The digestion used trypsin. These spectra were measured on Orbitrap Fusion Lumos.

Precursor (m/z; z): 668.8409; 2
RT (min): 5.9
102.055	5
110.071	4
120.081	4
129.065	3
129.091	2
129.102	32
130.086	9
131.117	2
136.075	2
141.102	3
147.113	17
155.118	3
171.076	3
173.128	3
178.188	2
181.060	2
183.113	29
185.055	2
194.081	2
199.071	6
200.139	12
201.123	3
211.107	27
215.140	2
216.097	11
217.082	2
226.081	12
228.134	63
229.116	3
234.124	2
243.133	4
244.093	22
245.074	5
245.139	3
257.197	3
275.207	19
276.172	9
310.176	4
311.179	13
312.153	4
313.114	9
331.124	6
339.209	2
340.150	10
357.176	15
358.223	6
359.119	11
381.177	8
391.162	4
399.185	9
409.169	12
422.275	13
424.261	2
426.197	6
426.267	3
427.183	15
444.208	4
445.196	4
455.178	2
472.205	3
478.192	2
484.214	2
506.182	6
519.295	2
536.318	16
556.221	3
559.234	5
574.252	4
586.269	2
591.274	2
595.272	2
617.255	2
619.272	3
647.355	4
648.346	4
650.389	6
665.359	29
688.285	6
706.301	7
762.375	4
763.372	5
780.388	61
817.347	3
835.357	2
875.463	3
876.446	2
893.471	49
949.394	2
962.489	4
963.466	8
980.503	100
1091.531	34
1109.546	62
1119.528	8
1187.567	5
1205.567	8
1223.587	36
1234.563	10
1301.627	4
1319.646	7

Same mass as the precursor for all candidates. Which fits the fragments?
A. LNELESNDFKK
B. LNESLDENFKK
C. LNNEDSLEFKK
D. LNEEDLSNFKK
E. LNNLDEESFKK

B = LNESLDENFKK.

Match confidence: 99%
Interpreted peaks:
102.06: imm. E
120.08: imm. F
129.10: y1-H2O
130.09: y1-NH3
147.11: y1
173.13: int. SL-CO
183.11: int. SL-H2O
199.07: int. ES-H2O
200.14: a2
201.12: int. SL
211.11: b2-NH3
216.10: int. NE-CO
217.08: int. ES
226.08: int. NE-H2O
228.13: b2
229.12: int. LD
244.09: int. NE
245.07: int. DE
257.20: y2-H2O
275.21: y2
276.17: int. FK
313.11: int. NES-H2O
331.12: int. NES
340.15: b3-NH3
357.18: b3
359.12: int. DEN
391.16: int. ENF
422.28: y3
426.20: b4-H2O
427.18: b4-NH3
444.21: b4
472.21: int. LDEN
519.30: y4-NH3
536.32: y4
647.36: y5-H2O
665.36: y5
762.38: y6-H2O
780.39: y6
875.46: y7-H2O
876.45: y7-NH3
893.47: y7
962.49: y8-H2O
980.50: y8
1091.53: y9-H2O
1109.55: y9
1205.57: y10-H2O
1223.59: y10